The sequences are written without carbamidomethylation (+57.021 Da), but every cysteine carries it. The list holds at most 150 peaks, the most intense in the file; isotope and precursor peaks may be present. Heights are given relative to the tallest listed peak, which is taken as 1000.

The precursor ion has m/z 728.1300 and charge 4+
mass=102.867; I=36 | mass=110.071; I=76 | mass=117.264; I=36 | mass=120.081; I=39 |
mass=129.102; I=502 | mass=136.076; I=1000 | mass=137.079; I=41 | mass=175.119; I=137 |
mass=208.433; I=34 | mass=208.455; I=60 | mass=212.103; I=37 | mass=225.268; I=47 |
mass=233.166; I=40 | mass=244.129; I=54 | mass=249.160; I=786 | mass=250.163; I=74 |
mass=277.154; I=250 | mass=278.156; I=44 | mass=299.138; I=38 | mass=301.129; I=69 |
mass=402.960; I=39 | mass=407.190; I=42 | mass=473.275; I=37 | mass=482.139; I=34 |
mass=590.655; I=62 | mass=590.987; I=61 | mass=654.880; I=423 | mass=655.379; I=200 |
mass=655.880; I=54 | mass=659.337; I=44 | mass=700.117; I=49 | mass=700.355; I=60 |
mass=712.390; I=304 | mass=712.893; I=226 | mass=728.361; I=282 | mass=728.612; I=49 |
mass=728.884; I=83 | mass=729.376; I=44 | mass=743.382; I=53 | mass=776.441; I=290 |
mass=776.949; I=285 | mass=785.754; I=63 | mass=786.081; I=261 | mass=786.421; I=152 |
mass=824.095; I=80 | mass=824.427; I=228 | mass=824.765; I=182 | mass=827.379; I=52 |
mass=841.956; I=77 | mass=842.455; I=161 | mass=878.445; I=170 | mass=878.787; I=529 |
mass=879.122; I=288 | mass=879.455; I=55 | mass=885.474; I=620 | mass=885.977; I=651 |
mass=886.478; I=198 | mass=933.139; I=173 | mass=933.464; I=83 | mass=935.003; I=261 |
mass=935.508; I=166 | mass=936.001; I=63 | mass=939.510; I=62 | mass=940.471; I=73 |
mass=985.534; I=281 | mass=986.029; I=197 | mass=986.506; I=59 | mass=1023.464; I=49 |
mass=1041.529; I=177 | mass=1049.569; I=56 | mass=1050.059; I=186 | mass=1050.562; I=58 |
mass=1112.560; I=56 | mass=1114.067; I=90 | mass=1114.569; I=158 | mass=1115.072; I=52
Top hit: LYYDKEQTVSMKDNVRPLQQLGQR - 0.99
Modified residues: none; Formula: C126H205N37O40S; Precursor error: +1.5 ppm; Intensity explained: 65%; Bond coverage: 14 of 23; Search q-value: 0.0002; Source protein: Carbonic anhydrase 4 (CA4, P22748); Organism: Homo sapiens; Stretches of unproven order: L1-Y2, N14-Q20, L21-Q23
Peak identities:
- 136.076: Imm-Y
- 137.079: Imm-Y isotope
- 175.119: y1
- 244.129: internal-DK
- 249.160: a2
- 250.163: a2 isotope
- 277.154: b2
- 278.156: b2 isotope
- 407.190: internal-YDK
- 473.275: y4
- 590.655: y15+++
- 590.987: y15+++ isotope
- 654.880: y11++
- 655.379: y11++ isotope
- 655.880: y11++ 2nd isotope
- 712.390: y12++
- 712.893: y12++ isotope
- 776.441: y13++
- 776.949: y13++ isotope
- 785.754: y20+++
- 824.095: y21+++
- 824.427: y21+++ isotope
- 824.765: y21+++ 2nd isotope
- 841.956: y14++
- 878.445: y22+++
- 885.474: y15++
- 885.977: y15++ isotope
- 886.478: y15++ 2nd isotope
- 935.003: y16++
- 935.508: y16++ isotope
- 985.534: y17++
- 986.029: y17++ isotope
- 1023.464: b8-H2O
- 1049.569: y18++
- 1114.067: y19++
- 1114.569: y19++ isotope
- 1115.072: y19++ 2nd isotope

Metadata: Derived from Homo sapiens. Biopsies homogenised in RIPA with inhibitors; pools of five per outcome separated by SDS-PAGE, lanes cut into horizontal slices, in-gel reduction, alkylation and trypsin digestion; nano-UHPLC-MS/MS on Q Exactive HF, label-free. Experimental condition: run type: fraction series; material: kidney cortex biopsy, pooled; fraction: gel slice 17. The peptides result from digestion with trypsin. MS used: Q Exactive HF.